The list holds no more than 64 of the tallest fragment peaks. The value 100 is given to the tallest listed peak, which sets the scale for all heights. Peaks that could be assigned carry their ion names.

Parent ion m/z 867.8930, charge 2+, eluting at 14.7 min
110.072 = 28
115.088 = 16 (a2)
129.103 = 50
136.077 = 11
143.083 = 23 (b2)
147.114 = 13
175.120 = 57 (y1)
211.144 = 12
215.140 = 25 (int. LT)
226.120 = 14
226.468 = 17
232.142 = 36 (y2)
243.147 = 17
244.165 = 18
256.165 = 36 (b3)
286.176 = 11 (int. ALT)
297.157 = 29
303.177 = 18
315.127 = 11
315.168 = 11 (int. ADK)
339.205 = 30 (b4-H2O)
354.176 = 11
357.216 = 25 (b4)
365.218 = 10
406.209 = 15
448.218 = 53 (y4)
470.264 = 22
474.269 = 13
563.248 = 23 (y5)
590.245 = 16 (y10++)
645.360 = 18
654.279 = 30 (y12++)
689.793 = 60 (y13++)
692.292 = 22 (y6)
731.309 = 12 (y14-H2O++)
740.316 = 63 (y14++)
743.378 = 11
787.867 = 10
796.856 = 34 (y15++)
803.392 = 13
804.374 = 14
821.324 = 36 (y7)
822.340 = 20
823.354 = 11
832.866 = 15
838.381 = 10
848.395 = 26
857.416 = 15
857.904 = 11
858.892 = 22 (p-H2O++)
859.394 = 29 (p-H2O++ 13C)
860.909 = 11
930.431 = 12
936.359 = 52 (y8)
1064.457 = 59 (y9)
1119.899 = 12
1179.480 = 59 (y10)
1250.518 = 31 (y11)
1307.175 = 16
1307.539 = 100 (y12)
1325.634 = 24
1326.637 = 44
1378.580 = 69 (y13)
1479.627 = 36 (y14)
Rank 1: AALTAGADKDEEDSEGR
Certainty: near certain, 99%
Close rivals: n/a
Chemical formula: C68H111N21O32 | Bonds covered: 14 of 16 | Neutral mass: 1733.771 Da | Order not shown by the fragments: S14-E15

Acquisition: Enzyme used for proteolysis: trypsin. The experiment used HCD for fragmentation.